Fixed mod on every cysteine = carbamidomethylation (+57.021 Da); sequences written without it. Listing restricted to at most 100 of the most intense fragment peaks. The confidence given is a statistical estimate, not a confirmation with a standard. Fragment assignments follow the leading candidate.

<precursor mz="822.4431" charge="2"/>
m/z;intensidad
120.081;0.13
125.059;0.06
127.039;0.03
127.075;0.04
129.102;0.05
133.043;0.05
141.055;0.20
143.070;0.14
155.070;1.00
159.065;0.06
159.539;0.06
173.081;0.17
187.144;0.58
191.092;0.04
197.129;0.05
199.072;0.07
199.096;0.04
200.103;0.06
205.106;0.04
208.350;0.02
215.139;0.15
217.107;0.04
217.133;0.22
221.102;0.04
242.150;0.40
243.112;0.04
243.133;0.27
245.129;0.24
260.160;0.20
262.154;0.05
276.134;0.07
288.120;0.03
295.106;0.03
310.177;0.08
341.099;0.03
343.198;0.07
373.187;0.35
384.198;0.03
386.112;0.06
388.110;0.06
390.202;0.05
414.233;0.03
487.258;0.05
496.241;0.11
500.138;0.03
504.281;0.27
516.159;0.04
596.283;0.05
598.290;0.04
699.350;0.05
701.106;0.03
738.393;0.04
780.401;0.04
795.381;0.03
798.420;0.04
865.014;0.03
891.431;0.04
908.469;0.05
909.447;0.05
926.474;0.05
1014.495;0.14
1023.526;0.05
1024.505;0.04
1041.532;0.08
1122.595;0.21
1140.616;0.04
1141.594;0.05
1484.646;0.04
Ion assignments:
| m/z | ion |
|---|---|
| 120.081 | imm(F) |
| 187.144 | a2 |
| 197.129 | b2-H2O |
| 215.139 | b2 |
| 242.150 | y2-H2O |
| 243.133 | y2-NH3 |
| 260.160 | y2 |
| 343.198 | b3 |
| 373.187 | internal PFQ |
| 390.202 | y3-NH3 |
| 414.233 | b4 |
| 487.258 | y4-NH3 |
| 504.281 | y4 |
| 1023.526 | b9-H2O |
| 1024.505 | b9-NH3 |
| 1041.532 | b9 |
| 1122.595 | b10-H2O |
| 1140.616 | b10 |
Best candidate: TLQALEFHTVPFQL [0.85]; or something unlisted [0.15]
PTMs: none; Chemical formula: C78H118N18O21; Calculated mass: 1642.8719 Da; Share of listed intensity explained: 42%; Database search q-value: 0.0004; Observed mass: 1642.872 Da; Peptide ends: one end was not made by the enzyme

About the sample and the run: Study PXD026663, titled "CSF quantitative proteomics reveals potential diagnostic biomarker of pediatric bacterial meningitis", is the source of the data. The sample comes from Homo sapiens. Conditions of this sample: material: cerebrospinal fluid. Proteins were digested with trypsin. Spectra were acquired on Q Exactive. Charge deconvolution was applied to those fragments whose charge was readable.